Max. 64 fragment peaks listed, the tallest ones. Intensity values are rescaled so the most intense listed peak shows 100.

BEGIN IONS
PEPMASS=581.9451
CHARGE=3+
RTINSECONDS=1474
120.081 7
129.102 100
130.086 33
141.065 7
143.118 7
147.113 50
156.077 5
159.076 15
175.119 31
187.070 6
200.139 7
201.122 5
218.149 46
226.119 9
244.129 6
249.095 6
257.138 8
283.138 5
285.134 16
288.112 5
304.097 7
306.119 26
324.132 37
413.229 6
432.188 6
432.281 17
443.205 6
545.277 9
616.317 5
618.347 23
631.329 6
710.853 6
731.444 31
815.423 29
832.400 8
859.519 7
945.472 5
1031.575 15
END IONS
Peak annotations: 324.13 b3; 175.12 y1; 306.12 b3-H2O; 159.08 a2; 120.08 immonium F; 710.85 y11 2+; 631.33 y5; 413.23 y3; 187.07 b2
Call: GEHFLEEDRAFHTR [good, 90%]
Mods: none
Formula: C76H110N24O24
Precursor error: +0.6 ppm
Explained intensity: 22%
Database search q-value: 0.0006
Observed mass: 1742.813 Da
Residues whose order the peaks leave open: G1-E2, F4-R9, A10-F11, H12-T13
Another precursor seems to contribute: MGDKLADTIAK [z=2] - 147.11 y1; 218.15 y2; 304.10 b3; 432.28 y4; 545.28 b5; 616.32 b6; 618.35 y6; 945.47 b9; 1031.58 y10

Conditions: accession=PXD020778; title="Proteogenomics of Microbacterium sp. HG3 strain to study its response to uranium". Source species: Microbacterium sp. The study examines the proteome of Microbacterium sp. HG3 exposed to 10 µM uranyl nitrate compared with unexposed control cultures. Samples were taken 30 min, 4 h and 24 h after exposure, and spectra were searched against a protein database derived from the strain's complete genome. Conditions of this sample: strain: HG3. Protease for the digest: trypsin. MS/MS acquired on Q Exactive HF.